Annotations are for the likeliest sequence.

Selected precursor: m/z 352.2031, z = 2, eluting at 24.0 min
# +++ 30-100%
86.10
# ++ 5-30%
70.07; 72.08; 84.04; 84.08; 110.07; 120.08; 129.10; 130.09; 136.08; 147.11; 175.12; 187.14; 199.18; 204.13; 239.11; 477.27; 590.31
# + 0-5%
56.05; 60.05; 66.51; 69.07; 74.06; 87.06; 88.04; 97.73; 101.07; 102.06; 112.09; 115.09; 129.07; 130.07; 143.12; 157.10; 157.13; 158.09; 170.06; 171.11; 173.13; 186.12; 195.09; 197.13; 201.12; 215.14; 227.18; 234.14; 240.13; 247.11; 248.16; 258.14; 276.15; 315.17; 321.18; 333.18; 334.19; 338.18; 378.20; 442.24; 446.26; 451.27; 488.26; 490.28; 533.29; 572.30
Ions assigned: 60.05 is imm(S) | 84.04 is imm(E-H2O) | 84.08 is imm(K-NH3) | 86.10 is imm(L/I) | 102.06 is imm(E) | 129.10 is y1-H2O | 130.09 is y1-NH3 | 143.12 is a2 | 147.11 is y1 | 171.11 is b2 | 173.13 is int(SL-CO) | 186.12 is y2-H2O | 201.12 is int(SL) | 204.13 is y2 | 240.13 is b3-H2O | 258.14 is b3 | 315.17 is y3-H2O | 333.18 is y3 | 446.26 is y4 | 533.29 is y5 | 572.30 is y6-H2O | 590.31 is y6
Proposed peptide: IGSLEGK (prob. 0.50); LGSIEGK (prob. 0.50)
These differ only by I and L, which have the same mass.

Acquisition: The sample originates from Mus musculus. Sample details: material: whole brain; genotype: microglia-specific Grb2 knockout (Cx3cr1-Cre Grb2 fl/fl); health: hydrocephalus. The proteins had been digested by trypsin. Acquired on Q Exactive Plus with HCD.